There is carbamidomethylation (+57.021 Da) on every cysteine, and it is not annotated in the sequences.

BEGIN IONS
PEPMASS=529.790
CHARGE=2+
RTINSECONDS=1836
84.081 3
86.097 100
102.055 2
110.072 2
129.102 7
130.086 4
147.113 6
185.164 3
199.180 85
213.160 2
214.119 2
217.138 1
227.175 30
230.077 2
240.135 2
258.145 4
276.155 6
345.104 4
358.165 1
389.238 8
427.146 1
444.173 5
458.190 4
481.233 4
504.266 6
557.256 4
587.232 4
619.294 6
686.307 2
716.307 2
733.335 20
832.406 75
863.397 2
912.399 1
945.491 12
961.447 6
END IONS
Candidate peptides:
1) IIVNDDLEK, very high, 99%
Molecular formula: C46H79N11O17 | Calculated monoisotopic mass: 1057.5655 Da | Explained intensity: 93% | Backbone bonds with an ion: 8 of 8 | From protein: guanylate kinase (SMACR_01050, A0A8S8ZW15)
Peak annotations: Imm-K-NH3 (84.081), Imm-L/I (86.097), Imm-E (102.055), y1-H2O (129.102), y1-NH3 (130.086), y1 (147.113), int(IV-CO) (185.164), a2 (199.180), int(IV) (213.160), int(VN) (214.119), b2 (227.175), int(ND) (230.077), y2-H2O (258.145), y2 (276.155), int(NDD) (345.104), y6-H2O^2+ (358.165), y3 (389.238), int(VNDD) (444.173), int(NDDL) (458.190), y4 (504.266), y5 (619.294), y6-NH3 (716.307), y6 (733.335), y7 (832.406), y8 (945.491)

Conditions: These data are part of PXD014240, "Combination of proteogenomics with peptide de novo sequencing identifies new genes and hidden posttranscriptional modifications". Source organism: Sordaria macrospora. Sample conditions: strain: R19027 (wild type); genotype: wild type; genome: PRJNA391581; material: mycelium; time: 7 days; medium: BMM liquid medium; method: trypsin digestion, pH 8. Proteins were proteolysed with trypsin.